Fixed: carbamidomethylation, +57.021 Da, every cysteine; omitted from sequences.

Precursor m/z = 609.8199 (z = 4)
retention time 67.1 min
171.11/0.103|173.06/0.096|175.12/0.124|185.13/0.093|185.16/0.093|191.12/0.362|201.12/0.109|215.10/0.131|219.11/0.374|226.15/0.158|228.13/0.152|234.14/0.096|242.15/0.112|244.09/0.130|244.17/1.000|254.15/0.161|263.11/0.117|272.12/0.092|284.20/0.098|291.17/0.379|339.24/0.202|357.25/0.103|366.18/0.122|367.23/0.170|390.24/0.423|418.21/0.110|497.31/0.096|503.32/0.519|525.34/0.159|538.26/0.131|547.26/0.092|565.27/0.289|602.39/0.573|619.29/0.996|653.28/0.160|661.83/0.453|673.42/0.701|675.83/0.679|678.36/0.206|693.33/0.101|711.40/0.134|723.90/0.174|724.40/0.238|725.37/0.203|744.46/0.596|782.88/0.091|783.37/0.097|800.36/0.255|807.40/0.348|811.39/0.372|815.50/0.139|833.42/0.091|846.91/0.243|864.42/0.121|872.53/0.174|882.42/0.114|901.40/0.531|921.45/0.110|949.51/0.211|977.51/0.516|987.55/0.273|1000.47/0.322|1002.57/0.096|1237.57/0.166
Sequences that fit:
- LNYVHHAGNSSGIVDGAAAVLVGSK (confident, 99%)
Modified residues: none | Theoretical neutral mass: 2435.2557 Da | Mass error: -2.1 ppm | Residues the ladder does not order: L1-N2, Y3-S10, S11-G12, S24-K25
Marked peaks: 171.11 internal GI | 173.06 internal DG | 215.10 internal VD | 228.13 b2 | 234.14 y2 | 242.15 internal AAV | 244.09 internal DGA | 272.12 internal VDG | 284.20 internal AVL | 291.17 y3 | 390.24 y4 | 503.32 y5 | 538.26 b10-H2O²⁺ | 547.26 b10²⁺ | 602.39 y6 | 619.29 b12²⁺ | 673.42 y7 | 675.83 b13²⁺ | 725.37 b14²⁺ | 744.46 y8 | 782.88 b15²⁺ | 783.37 b15²⁺ M+1 | 811.39 b16²⁺ | 815.50 y9 | 846.91 b17²⁺ | 872.53 y10 | 882.42 b18²⁺ | 987.55 y11 | 1237.57 b12

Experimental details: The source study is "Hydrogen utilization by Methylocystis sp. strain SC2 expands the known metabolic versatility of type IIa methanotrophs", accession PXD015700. Sample organism: Methylocystis hydrogenophila. The study tests whether the type IIa methanotroph Methylocystis sp. strain SC2 can use hydrogen together with methane to raise biomass and protein yield. Cultures were grown at different CH4/O2 ratios with or without added H2, and their proteomes were compared by label-free proteomics. Conditions of this sample: strain: SC2; material: cells. Digest: trypsin. Note that the instrument was Q Exactive.